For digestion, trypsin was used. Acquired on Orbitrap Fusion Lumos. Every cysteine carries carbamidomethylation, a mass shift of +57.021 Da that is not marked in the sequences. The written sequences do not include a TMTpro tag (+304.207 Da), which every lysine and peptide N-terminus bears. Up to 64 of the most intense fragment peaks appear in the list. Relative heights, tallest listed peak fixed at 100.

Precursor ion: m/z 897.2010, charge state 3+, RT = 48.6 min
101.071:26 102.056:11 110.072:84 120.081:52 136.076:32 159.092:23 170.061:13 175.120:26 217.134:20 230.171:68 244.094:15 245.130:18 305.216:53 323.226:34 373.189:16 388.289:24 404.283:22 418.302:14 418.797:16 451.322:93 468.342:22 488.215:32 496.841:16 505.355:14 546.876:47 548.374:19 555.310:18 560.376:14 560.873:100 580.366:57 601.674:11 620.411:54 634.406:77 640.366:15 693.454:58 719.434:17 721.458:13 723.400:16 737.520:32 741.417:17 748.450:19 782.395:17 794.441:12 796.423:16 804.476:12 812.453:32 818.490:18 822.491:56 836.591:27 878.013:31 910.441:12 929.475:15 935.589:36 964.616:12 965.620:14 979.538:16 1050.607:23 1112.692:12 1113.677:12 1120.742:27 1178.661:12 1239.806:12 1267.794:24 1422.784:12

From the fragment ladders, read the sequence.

The neutral mass is 2688.581 Da for the 3+ precursor at m/z 897.2010.

We read the y series from the C-terminus, starting from water plus a proton (19.018):
y1 451.322: +432.304 = K(+304.21)
y2 580.366: +129.044 = E
y3 693.454: +113.088 = L/I
y4 822.491: +129.037 = E
y5 935.589: +113.098 = L/I
y6 1050.607: +115.018 = D
y7 1178.661: +128.054 = Q
y9 1422.784: +244.123 = a gap that fits F + P, or L/I + M (order open)
MH+ - last y ion: 1266.80 = a gap that this step does not resolve

b series, N-terminal residue first, counted from a proton (1.007):
b1 737.520: +736.513 = K(+304.21) with the terminal +304.21
b2 836.591: +99.071 = V
b ion 1120.742: +284.151 = a gap that fits Q + R (order open)
b ion 1267.794: +147.052 = F

The steps fix KV{284.151}F{244.123}QDLELEK, where a mass stands for residues that they leave open. L stands for leucine or isoleucine, which have the same mass.

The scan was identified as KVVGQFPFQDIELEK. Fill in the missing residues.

284.151 Da is VGQ, whose residues add up to 284.148.
244.123 Da is PF, whose residues add up to 244.121.
Calculated mass 2688.567 Da; observed 2688.581 Da.

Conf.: 0.99
Annotation:
560.873  b5++
451.322  y1
634.406  b6++
693.454  y3
580.366  y2
822.491  y4
305.216  whole tag
120.081  F immonium
935.589  y5
488.215  internal-PFQD
737.520  b1
878.013  b10++
836.591  b2
1120.742  b5
101.071  Q immonium
1267.794  b6
1050.607  y6
217.134  internal-FP-CO
245.130  internal-FP
373.189  internal-QFP
496.841  b4++
418.797  b2++
244.094  internal-QD
1422.784  y9
1239.806  a6
804.476  y4-H2O
1178.661  y7
102.056  E immonium